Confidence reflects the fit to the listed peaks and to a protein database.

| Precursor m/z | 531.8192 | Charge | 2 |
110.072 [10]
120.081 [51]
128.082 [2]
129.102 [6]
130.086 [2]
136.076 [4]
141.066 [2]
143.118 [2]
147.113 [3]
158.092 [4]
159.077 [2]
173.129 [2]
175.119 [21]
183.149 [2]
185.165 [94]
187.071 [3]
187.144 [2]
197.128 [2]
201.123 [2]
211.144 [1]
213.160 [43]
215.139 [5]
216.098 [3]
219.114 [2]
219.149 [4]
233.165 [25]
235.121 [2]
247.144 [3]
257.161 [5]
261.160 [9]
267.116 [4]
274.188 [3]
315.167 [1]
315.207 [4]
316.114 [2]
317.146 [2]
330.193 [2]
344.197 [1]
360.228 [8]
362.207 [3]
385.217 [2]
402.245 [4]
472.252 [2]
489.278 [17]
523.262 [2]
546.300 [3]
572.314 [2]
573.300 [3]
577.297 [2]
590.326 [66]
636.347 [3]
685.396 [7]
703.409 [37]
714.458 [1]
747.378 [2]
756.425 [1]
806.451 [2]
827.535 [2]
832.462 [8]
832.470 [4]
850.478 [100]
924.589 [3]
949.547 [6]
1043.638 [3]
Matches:
1. LVFLTSQVR, 0.99
PTMs: none | Formula: C49H83N13O13 | Precursor mass error: +0.5 ppm | Matched intensity: 85% | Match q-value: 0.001 | Residues whose order the peaks leave open: none
Labelled peaks:
175.12 → y1
274.19 → y2
402.25 → y3
489.28 → y4
590.33 → y5
703.41 → y6
850.48 → y7
949.55 → y8
213.16 → b2
360.23 → b3
158.09 → y1-NH3
257.16 → y2-NH3
385.22 → y3-NH3
472.25 → y4-NH3
572.31 → y5-H2O
573.30 → y5-NH3
685.40 → y6-H2O
832.47 → y7-H2O
185.17 → a2
187.14 → internal LT-CO
197.13 → internal LT-H2O
215.14 → internal LT
216.10 → internal SQ
219.15 → internal VF-CO
233.17 → internal FL-CO
247.14 → internal VF
261.16 → internal FL
315.17 → internal SQV
317.15 → internal TSQ
344.20 → internal FLT-H2O
362.21 → internal FLT
120.08 → imm F

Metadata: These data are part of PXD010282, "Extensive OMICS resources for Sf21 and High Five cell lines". The study covers Spodoptera frugiperda and Trichoplusia ni. Cleaved with trypsin. Multiply charged fragments may be listed at their singly charged m/z, since the data were charge-deconvoluted.